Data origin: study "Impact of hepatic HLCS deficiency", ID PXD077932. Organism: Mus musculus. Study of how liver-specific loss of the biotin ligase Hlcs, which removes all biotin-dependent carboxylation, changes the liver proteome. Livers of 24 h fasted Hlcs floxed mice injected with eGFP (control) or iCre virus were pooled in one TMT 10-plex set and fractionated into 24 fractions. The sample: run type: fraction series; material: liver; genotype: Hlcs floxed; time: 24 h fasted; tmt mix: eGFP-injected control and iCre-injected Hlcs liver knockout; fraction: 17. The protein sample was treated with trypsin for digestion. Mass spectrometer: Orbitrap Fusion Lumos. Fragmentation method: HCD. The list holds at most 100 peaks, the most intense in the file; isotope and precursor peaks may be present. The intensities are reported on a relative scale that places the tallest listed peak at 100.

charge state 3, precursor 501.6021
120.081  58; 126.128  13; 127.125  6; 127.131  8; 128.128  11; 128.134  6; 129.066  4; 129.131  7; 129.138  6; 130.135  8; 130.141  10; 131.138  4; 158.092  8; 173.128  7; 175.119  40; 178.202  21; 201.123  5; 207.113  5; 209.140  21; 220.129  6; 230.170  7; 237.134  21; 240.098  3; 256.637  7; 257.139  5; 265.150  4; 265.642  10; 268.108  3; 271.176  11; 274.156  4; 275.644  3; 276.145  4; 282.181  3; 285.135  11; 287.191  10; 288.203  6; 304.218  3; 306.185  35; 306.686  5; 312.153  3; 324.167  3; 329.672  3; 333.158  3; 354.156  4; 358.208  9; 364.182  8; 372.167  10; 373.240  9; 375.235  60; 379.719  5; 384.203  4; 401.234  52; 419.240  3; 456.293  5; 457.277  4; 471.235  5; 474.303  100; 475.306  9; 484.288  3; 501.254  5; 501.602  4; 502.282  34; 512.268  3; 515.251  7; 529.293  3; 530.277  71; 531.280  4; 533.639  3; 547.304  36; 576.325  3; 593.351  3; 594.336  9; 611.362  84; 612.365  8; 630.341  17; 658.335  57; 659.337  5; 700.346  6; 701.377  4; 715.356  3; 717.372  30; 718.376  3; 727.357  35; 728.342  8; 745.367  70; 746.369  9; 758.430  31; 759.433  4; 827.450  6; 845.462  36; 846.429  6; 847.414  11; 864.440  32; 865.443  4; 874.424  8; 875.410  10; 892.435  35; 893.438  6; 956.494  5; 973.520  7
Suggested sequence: (tmt)-GNEQSFHVSLR
Certainty: 0.99
Mods: a TMT 6/10/11-plex tag on the N-terminus
Molecular formula: C62[13C]4H104N19[15N]O20
Calculated monoisotopic mass: 1501.7840 Da
Precursor mass error: +0.3 ppm
Matched intensity: 85%
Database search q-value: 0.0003
Residues the ladder does not order: none
Ions assigned:
120.081 immonium F
126.128 tag reporter
127.125 tag reporter
127.131 tag reporter
128.128 tag reporter
128.134 tag reporter
129.131 tag reporter
129.138 tag reporter
130.135 tag reporter
130.141 tag reporter
131.138 tag reporter
158.092 y1-NH3+
173.128 internal SL-CO
175.119 y1+
201.123 internal SL
209.140 internal HV-CO
230.170 intact tag
237.134 internal HV
257.139 internal FH-CO
271.176 y2-NH3+
285.135 internal FH
287.191 b1+
288.203 y2+
306.185 y5++
306.686 y5++ isotope
324.167 internal HVS
354.156 internal SFH-H2O
358.208 y3-NH3+
372.167 internal SFH
373.240 a2+
375.235 y3+
379.719 y6++
384.203 internal FHV
401.234 b2+
456.293 y4-H2O+
457.277 y4-NH3+
471.235 internal SFHV
474.303 y4+
475.306 y4+ isotope
501.602 precursor+++
512.268 b3-H2O+
515.251 b7++
530.277 b3+
531.280 b3+ isotope
593.351 y5-H2O+
594.336 y5-NH3+
611.362 y5+
612.365 y5+ isotope
630.341 a4+
658.335 b4+
659.337 b4+ isotope
717.372 a5+
718.376 a5+ isotope
727.357 b5-H2O+
728.342 b5-NH3+
745.367 b5+
746.369 b5+ isotope
758.430 y6+
759.433 y6+ isotope
827.450 y7-H2O+
845.462 y7+
864.440 a6+
865.443 a6+ isotope
874.424 b6-H2O+
875.410 b6-NH3+
892.435 b6+
893.438 b6+ isotope
956.494 y8-NH3+
973.520 y8+